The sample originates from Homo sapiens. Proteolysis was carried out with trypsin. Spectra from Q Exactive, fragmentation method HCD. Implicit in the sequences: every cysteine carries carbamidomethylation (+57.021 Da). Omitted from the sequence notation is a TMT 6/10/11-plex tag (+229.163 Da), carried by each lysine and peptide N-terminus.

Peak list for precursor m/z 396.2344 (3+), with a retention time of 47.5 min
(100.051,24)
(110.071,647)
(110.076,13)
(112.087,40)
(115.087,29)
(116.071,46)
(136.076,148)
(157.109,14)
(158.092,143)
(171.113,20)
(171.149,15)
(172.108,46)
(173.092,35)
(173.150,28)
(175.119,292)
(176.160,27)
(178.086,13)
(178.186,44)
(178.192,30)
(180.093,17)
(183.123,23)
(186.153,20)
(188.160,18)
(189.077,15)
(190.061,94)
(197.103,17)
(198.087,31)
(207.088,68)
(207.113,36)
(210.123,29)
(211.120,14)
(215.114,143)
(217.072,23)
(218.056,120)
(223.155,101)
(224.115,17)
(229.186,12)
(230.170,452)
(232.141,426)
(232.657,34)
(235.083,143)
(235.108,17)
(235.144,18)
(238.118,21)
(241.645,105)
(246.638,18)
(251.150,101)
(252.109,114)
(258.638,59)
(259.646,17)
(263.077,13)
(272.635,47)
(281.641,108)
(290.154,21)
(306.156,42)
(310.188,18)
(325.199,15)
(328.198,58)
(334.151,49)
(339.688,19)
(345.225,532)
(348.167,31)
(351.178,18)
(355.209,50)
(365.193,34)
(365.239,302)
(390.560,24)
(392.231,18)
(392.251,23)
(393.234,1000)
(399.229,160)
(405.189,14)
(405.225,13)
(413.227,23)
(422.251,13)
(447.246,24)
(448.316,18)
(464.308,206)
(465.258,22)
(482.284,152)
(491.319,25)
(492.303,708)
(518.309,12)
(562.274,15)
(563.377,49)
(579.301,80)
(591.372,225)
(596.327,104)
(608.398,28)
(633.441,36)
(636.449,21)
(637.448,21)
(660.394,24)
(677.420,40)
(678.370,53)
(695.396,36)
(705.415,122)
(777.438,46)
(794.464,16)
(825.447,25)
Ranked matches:
1) YVVNHLGR: firm
Error: -0.6 ppm; Intensity explained: 76%; Backbone bonds with an ion: 7 of 7; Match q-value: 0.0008; Precursor neutral mass: 1185.681 Da
Identified fragments:
mz,ion
110.071,Imm-H
112.087,Imm-R-NH3
136.076,Imm-Y
157.109,y1-H2O+
158.092,y1-NH3+
171.113,int(LG)
175.119,y1+
215.114,y2-NH3+
223.155,int(HL-CO)
224.115,int(NH-CO)
230.170,cleaved tag
232.141,y2+
241.645,y4++
251.150,int(HL)
252.109,int(NH)
290.154,y5-NH3++
328.198,y3-NH3+
339.688,y6-NH3++
345.225,y3+
351.178,int(VNH)
365.193,int(NHL)
365.239,a1+
390.560,parent-NH3+++
393.234,b1+
413.227,b5-NH3++
464.308,a2+
465.258,y4-NH3+
482.284,y4+
492.303,b2+
563.377,a3+
579.301,y5-NH3+
591.372,b3+
596.327,y5+
677.420,a4+
678.370,y6-NH3+
695.396,y6+
705.415,b4+
777.438,y7-NH3+
794.464,y7+
825.447,b5-NH3+